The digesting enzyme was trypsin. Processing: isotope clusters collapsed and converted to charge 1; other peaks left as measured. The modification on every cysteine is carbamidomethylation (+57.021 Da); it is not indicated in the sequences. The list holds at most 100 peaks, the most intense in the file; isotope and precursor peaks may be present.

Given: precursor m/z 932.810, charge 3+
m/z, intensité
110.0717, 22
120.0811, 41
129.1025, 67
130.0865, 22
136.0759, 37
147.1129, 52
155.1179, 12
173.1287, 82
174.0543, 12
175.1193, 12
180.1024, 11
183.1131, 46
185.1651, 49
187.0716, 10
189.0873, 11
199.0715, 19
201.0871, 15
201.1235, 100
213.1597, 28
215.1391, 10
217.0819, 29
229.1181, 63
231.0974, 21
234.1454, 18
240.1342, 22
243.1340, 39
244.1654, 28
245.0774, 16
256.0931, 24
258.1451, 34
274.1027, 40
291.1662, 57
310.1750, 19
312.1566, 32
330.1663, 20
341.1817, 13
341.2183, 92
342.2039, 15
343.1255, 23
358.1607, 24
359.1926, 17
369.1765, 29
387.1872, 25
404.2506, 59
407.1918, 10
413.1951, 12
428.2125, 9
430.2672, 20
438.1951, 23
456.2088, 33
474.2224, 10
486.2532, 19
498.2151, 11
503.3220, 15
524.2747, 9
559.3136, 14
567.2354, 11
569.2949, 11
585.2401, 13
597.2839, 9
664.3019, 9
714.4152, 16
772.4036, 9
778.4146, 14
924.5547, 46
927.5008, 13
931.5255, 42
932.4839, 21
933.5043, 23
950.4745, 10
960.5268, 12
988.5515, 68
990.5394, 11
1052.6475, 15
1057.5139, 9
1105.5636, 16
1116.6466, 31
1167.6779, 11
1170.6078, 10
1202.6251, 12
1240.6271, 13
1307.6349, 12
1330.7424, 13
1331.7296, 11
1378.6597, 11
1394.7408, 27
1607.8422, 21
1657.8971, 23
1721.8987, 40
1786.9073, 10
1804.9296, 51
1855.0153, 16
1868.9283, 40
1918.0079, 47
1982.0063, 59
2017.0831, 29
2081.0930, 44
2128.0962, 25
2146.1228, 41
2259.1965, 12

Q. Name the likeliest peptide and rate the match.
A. LSEGSLEVIM(+15.99)NGGVYDKPIM(+15.99)QVLGSK
Estimated probability: 99%

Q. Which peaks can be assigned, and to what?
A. 201.1235 is b2 | 341.2183 is QVL internal | 173.1287 is a2 | 988.5515 is y9 | 129.1025 is y1-H2O | 229.1181 is EV internal | 1982.0063 is y18 | 404.2506 is y4 | 291.1662 is y3 | 147.1129 is y1 | 1804.9296 is y17-CH4SO | 185.1651 is VI-CO internal | 1918.0079 is y18-CH4SO | 183.1131 is b2-H2O | 924.5547 is y9-CH4SO | 2081.0930 is y19 | 2146.1228 is y20-CH4SO | 274.1027 is SEG internal | 1868.9283 is y17 | 1721.8987 is y16 | 243.1340 is LE internal | 136.0759 is imm(Y) | 258.1451 is GSL internal | 456.2088 is b5-H2O | 312.1566 is b3-H2O | 1116.6466 is y10 | 217.0819 is SE internal | 369.1765 is b4-H2O | 2017.0831 is y19-CH4SO | 213.1597 is VI internal | 1394.7408 is y12 | 387.1872 is b4 | 256.0931 is SEG-H2O internal | 1657.8971 is y16-CH4SO | 240.1342 is GSL-H2O internal | 130.0865 is y1-NH3 | 1607.8422 is y15 | 330.1663 is b3 | 199.0715 is SE-H2O internal | 234.1454 is y2 | 359.1926 is a4 | 1105.5636 is y20²⁺ | 714.4152 is y7-CH4SO | 342.2039 is LEV internal | 503.3220 is y5 | 1052.6475 is y10-CH4SO | 778.4146 is y7 | 341.1817 is DKP internal | 1330.7424 is y12-CH4SO | 2259.1965 is y21-CH4SO | 189.0873 is SE-CO internal | 1167.6779 is y11-CH4SO | 569.2949 is b6-H2O | 215.1391 is LE-CO internal | 187.0716 is EG internal | 407.1918 is YDK internal | 474.2224 is b5 | 1057.5139 is b10-H2O

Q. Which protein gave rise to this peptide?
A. Replication protein A subunit (SFRICE_006183, A0A2H1WY01, Spodoptera frugiperda), residues 5 to 30.